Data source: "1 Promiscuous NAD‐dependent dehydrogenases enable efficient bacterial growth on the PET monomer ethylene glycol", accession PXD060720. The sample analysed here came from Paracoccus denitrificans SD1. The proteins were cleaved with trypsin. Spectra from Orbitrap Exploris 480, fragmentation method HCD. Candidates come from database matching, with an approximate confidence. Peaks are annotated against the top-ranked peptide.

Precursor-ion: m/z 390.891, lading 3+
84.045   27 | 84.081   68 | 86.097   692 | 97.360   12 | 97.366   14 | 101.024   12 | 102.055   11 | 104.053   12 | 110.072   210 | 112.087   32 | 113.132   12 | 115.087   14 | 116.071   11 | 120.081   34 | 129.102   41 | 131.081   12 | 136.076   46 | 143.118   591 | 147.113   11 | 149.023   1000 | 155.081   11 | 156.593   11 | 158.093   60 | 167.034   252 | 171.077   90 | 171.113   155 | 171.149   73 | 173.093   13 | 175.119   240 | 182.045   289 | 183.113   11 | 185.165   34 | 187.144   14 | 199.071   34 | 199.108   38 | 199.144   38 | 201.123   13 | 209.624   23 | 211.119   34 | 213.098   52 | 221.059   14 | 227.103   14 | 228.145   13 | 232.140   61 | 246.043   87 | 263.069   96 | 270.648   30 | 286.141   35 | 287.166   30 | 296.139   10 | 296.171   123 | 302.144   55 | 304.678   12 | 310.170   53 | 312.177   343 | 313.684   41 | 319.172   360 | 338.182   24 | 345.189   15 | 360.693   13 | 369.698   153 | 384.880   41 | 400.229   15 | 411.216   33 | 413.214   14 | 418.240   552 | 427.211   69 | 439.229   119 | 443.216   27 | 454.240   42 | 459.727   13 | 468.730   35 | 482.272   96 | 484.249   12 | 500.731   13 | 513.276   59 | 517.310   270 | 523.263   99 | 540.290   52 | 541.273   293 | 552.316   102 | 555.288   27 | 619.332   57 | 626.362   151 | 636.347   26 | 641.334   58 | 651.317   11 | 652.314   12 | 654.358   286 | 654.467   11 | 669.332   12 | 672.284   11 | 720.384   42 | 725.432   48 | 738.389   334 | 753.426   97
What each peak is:
84.045 → E-H2O immonium
86.097 → L/I immonium
102.055 → E immonium
112.087 → R-NH3 immonium
158.093 → y1-NH3
175.119 → y1
209.624 → y4 2+
211.119 → b2-NH3
228.145 → b2
232.140 → y2
302.144 → y3-NH3
319.172 → y3
400.229 → y4-H2O
418.240 → y4
454.240 → b4
513.276 → a5
517.310 → y5
523.263 → b5-H2O
541.273 → b5
626.362 → a6
636.347 → b6-H2O
654.358 → b6
725.432 → a7
753.426 → b7
ID: ARPESIVVSGR - almost certain, 99%
Chemical formula: C49H87N17O16 | Calculated monoisotopic mass: 1169.6517 Da | Matched intensity: 39% | Backbone bonds with an ion: 8 of 10 | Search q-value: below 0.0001 | Protein: Glyceraldehyde-3-phosphate dehydrogenase, type I (Pden_1060, A1B0X5) | Position in protein: 286-296 | Taxon: Paracoccus denitrificans | Neutral mass: 1169.651 Da | Order not shown by the fragments: A1-R2, P3-E4
Apparently also in the isolation window: AVDM[Oxidation]PTIDHR [z=3] - b2 171.113, b3 286.141, y2 312.177, y4 540.290, y5 641.334, y6 738.389